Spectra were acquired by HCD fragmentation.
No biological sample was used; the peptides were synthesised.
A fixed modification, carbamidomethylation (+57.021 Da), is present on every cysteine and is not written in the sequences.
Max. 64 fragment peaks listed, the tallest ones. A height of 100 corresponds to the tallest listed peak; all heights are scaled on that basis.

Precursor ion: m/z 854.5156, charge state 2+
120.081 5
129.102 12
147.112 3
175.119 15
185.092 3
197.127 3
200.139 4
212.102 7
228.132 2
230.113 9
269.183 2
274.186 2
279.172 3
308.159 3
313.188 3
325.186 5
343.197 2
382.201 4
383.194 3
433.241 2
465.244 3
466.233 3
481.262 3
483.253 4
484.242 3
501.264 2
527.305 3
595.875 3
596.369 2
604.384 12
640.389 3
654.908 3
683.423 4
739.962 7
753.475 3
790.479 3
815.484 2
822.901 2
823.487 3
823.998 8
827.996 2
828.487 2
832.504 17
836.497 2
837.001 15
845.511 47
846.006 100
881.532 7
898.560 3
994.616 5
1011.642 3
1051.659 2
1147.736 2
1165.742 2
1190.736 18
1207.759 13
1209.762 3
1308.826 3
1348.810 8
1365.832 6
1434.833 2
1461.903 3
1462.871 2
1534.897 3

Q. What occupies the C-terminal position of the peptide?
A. Arginine, i.e. R.

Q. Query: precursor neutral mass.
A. Multiplying (m/z − 1.00728) by 2 gives a neutral mass of 1707.017 Da.

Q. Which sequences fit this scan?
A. QTIGTPVIQLLNRVR
How sure: 99%

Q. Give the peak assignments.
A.
ion	m/z
y1	175.119
y2	274.186
y7	898.560
y8	1011.642
y10	1207.759
y10++	604.384
y11	1308.826
y11++	654.908
y12	1365.832
y12++	683.423
y13++	739.962
y14++	790.479
b2	230.113
b3	343.197
b5	501.264
b13	1434.833
y4-NH3	527.305
y5-NH3	640.389
y6-NH3	753.475
y7-NH3	881.532
y8-NH3	994.616
y10-NH3	1190.736
y10-NH3++	595.875
y12-NH3	1348.810
y13-NH3	1461.903
b2-H2O	212.102
b3-H2O	325.186
b4-NH3	383.194
b5-H2O	483.253
b5-NH3	484.242
p-H2O++	845.511
p-NH3++	846.006
int PV	197.127
int LN-CO	200.139
int LN	228.132

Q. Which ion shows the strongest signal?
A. For m/z 846.006, the assignment is p-NH3++: the whole peptide after loss of ammonia.

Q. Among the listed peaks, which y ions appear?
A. y1, y2, y7, y8, y10, y11, y12, y13 and y14.

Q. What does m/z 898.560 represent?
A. Assignment for m/z 898.560: y7, i.e. the last 7 residues (QLLNRVR), charge 1+.